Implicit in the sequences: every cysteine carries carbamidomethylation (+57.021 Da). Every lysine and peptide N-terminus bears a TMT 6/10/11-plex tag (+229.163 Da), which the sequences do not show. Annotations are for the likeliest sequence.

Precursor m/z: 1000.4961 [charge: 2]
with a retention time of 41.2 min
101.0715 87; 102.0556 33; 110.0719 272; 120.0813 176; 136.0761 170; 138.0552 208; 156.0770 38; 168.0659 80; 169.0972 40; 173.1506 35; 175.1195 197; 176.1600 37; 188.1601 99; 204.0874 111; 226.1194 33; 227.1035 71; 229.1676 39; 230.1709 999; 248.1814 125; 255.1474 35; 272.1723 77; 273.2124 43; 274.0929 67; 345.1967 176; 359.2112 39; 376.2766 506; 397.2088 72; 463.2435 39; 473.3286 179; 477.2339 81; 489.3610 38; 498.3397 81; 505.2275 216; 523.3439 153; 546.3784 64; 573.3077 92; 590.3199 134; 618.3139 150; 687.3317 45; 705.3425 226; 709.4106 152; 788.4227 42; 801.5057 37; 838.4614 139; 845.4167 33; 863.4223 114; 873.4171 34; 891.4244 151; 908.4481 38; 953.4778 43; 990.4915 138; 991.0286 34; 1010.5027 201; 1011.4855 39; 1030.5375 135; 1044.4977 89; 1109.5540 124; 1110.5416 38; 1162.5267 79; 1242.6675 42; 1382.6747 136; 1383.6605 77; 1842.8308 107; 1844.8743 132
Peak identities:
mz,ion
102.0556,immonium E
120.0813,immonium F
230.1709,whole tag
345.1967,b1
376.2766,y1
477.2339,y6++
505.2275,b2
523.3439,y2
590.3199,a3
618.3139,b3
687.3317,b4-H2O
705.3425,b4
709.4106,y4
838.4614,y5
863.4223,a5
873.4171,b5-H2O
891.4244,b5
953.4778,y6
990.4915,b6
1010.5027,y7
1109.5540,y8
1162.5267,b8
1382.6747,y10
Best match: DCISWVGDEGEFK - 99%
PTMs: only the fixed ones | Bonds covered: 11 of 12 | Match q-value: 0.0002 | Organism: Homo sapiens

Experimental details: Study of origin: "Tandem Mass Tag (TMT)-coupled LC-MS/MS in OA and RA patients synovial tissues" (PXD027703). The specimen is from Homo sapiens. The protein sample was treated with trypsin for digestion. Peptides were fragmented with HCD and the spectra were recorded on Q Exactive.